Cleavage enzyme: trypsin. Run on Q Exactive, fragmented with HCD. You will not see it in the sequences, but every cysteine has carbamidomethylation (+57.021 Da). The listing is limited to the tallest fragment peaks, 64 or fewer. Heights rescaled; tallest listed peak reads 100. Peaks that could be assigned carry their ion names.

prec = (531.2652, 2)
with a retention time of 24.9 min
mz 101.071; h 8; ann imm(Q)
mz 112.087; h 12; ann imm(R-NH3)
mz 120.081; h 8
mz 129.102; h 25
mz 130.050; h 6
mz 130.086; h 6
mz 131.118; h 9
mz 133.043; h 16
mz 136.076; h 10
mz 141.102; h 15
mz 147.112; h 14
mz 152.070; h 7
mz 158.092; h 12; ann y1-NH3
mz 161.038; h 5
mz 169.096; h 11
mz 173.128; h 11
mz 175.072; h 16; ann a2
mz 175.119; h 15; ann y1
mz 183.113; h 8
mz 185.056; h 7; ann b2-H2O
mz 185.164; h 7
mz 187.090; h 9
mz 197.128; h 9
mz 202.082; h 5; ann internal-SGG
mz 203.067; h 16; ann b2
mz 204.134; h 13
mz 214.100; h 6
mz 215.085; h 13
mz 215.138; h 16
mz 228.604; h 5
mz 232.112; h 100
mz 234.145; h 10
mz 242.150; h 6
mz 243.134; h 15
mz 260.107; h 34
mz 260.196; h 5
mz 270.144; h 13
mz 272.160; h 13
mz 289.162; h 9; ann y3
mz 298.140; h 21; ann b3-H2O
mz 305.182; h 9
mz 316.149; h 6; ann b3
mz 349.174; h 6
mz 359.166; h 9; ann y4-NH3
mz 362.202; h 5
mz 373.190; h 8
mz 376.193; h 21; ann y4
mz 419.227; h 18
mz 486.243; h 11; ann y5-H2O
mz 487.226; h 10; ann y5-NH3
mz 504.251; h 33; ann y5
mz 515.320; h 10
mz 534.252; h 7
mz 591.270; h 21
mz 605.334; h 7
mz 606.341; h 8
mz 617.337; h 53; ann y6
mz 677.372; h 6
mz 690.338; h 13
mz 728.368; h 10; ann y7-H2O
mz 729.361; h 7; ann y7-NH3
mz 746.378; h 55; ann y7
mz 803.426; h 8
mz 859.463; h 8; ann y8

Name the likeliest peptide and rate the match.
DSIEIQSGGR
Certainty: 0.99

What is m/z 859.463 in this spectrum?
At m/z 859.463 the ion is y8, which denotes the last 8 residues (IEIQSGGR), charge 1+.

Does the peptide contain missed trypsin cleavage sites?
There are none.

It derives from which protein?
Stretchin-Mlck, isoform R (Strn-Mlck, A1ZA73), residues 1104 to 1113.